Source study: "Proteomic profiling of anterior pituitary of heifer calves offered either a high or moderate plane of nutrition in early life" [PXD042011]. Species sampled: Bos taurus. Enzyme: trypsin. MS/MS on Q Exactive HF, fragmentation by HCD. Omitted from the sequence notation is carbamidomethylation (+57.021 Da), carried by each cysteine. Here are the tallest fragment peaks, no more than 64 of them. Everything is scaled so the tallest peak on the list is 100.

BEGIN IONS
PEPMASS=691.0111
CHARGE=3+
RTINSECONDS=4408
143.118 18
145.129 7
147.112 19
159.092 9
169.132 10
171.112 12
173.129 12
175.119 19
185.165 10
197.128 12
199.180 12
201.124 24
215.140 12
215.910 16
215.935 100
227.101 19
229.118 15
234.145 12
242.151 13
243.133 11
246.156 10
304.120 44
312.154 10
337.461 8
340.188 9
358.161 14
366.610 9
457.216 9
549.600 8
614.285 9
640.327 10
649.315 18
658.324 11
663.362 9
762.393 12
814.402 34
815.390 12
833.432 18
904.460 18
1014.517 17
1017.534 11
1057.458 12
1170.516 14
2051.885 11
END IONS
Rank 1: AGIEDIESLESLSLDQHSK, strong, 90%
Molecular formula: C87H143N23O35 | Calculated mass: 2070.0117 Da | Matched intensity: 15% | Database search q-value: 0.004 | From protein: PDZ domain-containing protein 8 (PDZD8, E1BPC2) | Protein positions: 1096-1114 | Species: Bos taurus | Observed mass: 2070.011 Da | Order taken from the database: A1-I3, E4-E10, S11-L12, S13-L14, D15-H17
Annotated peaks: 147.11: y1, 234.15: y2, 614.29: y5, 814.40: y7, 1014.52: y9, 242.15: b3